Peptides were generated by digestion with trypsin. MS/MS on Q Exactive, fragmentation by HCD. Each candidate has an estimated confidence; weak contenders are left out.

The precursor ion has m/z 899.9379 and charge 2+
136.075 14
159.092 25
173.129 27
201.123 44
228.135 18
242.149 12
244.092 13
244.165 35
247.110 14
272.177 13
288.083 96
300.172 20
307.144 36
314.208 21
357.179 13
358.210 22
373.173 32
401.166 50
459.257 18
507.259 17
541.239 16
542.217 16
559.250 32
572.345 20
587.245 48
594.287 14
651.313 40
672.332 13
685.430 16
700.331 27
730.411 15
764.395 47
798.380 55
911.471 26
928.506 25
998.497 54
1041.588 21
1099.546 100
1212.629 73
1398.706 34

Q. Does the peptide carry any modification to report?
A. Yes, it is modified: deamidation on N1 and carbamidomethylation on C15.

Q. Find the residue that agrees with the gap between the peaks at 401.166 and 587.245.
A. Taking the difference yields 186.079, in agreement with tryptophan (W), residue mass 186.079.

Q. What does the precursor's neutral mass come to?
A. Evaluating 2 × (m/z − 1.00728) gives 1797.861 Da.

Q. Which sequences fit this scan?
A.
  N[Deamidated]GDLWLTSIFGSTVC[Carbamidomethyl]K, probability 98%

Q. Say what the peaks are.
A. 159.09: imm W, 173.13: internal-SI-CO, 201.12: internal-SI, 272.18: internal-LW-CO, 288.08: b3, 300.17: internal-LW, 307.14: y2, 373.17: a4, 401.17: b4, 507.26: y4, 559.25: a5, 587.25: b5, 594.29: y5, 651.31: y6, 672.33: a6, 700.33: b6, 798.38: y7, 911.47: y8, 998.50: y9, 1099.55: y10, 1212.63: y11, 1398.71: y12

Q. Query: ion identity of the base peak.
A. mz=1099.546; ion=y10; description=the last 10 residues (TSIFGSTVCK), charge 1+

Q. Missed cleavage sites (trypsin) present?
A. No site was missed.

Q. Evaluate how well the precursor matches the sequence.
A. Computed m/z 899.9376, giving +0.3 ppm error.

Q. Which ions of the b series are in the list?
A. b3, b4, b5 and b6.